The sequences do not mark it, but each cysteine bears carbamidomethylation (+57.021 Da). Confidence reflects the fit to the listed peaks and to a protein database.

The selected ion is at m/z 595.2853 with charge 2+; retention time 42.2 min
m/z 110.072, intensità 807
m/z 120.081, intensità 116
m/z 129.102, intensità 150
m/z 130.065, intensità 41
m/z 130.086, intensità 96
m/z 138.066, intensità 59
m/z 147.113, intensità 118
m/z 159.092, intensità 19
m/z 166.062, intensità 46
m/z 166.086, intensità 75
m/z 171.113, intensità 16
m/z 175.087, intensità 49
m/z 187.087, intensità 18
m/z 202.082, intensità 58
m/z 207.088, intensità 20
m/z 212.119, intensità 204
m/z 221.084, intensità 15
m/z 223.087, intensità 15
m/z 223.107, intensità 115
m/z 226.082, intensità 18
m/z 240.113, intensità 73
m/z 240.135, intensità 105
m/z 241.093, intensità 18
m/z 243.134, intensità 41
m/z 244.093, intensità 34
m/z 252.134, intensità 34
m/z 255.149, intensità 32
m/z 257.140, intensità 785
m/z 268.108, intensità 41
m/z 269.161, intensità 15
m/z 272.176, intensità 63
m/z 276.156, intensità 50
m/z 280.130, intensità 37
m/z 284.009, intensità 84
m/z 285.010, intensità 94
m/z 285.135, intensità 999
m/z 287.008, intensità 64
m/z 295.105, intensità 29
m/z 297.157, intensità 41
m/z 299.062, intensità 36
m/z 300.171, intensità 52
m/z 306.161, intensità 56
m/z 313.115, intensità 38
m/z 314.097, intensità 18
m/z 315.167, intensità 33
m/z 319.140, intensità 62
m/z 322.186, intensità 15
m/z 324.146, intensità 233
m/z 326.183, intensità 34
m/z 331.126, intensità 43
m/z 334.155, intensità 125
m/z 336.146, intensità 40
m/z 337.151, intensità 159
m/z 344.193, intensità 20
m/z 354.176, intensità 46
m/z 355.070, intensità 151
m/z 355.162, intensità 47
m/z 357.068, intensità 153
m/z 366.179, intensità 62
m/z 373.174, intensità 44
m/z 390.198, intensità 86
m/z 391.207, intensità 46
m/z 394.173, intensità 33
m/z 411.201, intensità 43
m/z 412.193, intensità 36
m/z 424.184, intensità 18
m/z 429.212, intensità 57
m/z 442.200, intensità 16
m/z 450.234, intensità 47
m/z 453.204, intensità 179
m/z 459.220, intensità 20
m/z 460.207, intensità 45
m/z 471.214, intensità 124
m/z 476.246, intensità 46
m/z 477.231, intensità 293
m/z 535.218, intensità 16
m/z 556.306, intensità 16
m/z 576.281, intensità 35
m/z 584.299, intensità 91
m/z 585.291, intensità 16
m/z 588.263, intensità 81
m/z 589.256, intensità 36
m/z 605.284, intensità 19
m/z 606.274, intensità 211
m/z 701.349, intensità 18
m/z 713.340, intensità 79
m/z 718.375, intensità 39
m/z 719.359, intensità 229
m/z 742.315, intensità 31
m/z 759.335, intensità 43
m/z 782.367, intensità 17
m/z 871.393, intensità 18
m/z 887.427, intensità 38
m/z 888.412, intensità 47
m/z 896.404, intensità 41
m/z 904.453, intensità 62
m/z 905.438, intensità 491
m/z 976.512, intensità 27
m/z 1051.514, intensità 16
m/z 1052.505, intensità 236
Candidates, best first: {"HFWIESNQ[Deamidated]K": 0.99}
Formula: C55H76N14O16; Mass error: -0.3 ppm; Protein match: Cytochrome P450 4V2 (CYP4V2, Q6ZWL3); Taxon: Homo sapiens; Precursor neutral mass: 1188.556 Da
Peak identities: 285.14 b2+, 110.07 imm(H), 257.14 a2+, 905.44 y7+, 477.23 y4+, 1052.51 y8+, 719.36 y6+, 606.27 y5+, 453.20 b3-H2O+, 129.10 y1-H2O+, 334.16 int. FW, 471.21 b3+, 147.11 y1+, 120.08 imm(F), 130.09 y1-NH3+, 584.30 b4+, 390.20 y3+, 588.26 y5-H2O+, 713.34 b5+, 272.18 int. WI-CO, 202.08 int. SN, 429.21 int. WIE, 306.16 int. FW-CO, 300.17 int. WI, 276.16 y2+, 888.41 y7-NH3+, 460.21 y4-NH3+, 373.17 y3-NH3+, 411.20 int. WIE-H2O, 331.13 int. ESN, 896.40 b7-H2O+, 243.13 int. IE, 313.12 int. ESN-H2O, 887.43 y7-H2O+, 576.28 int. FWIE, 244.09 int. NQ[Deamidated], 459.22 y4-H2O+, 159.09 imm(W), 701.35 y6-H2O+, 782.37 b6-H2O+, 556.31 a4+

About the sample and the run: The sample originates from Homo sapiens. Proteins were proteolysed with trypsin. MS/MS fragmentation: HCD.